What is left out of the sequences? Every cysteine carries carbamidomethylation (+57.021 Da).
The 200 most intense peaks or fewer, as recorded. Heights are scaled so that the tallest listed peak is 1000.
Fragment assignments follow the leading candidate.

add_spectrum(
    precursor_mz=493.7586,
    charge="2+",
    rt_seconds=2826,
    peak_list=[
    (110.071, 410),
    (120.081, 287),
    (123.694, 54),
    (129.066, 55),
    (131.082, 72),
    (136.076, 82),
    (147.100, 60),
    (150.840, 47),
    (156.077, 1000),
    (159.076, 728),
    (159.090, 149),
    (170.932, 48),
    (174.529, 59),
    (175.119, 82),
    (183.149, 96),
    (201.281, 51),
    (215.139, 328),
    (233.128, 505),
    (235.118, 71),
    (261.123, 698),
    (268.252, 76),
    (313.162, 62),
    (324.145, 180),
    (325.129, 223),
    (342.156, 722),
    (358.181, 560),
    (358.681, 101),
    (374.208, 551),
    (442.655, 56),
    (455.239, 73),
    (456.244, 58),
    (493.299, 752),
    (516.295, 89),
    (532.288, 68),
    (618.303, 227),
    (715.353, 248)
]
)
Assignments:
110.071 → imm H
131.082 → a2
136.076 → imm Y
156.077 → y1
159.076 → b2
159.090 → imm W
233.128 → internal PY-CO
261.123 → internal PY
324.145 → y2-H2O
342.156 → y2
358.181 → y5++
358.681 → y5++ M+1
374.208 → internal LPY
455.239 → y3
618.303 → y4
715.353 → y5
Candidate: TGLPYIWH, probability 99%
Elemental formula: C49H67N11O11
Theoretical neutral mass: 985.5022 Da
Bonds covered: 6 of 7
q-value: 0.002
Measured neutral mass: 985.503 Da
Residues the ladder does not order: T1-G2

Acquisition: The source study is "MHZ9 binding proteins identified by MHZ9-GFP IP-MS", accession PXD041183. The sample was obtained from Oryza sativa. Seedlings treated with ethylene, proteins extracted in NP-40 IP buffer, GFP-Trap bead immunoprecipitation, elution in SDS loading buffer; LC-MS/MS on a Q Exactive. The peptides result from digestion with trypsin. Acquisition was done on Q Exactive.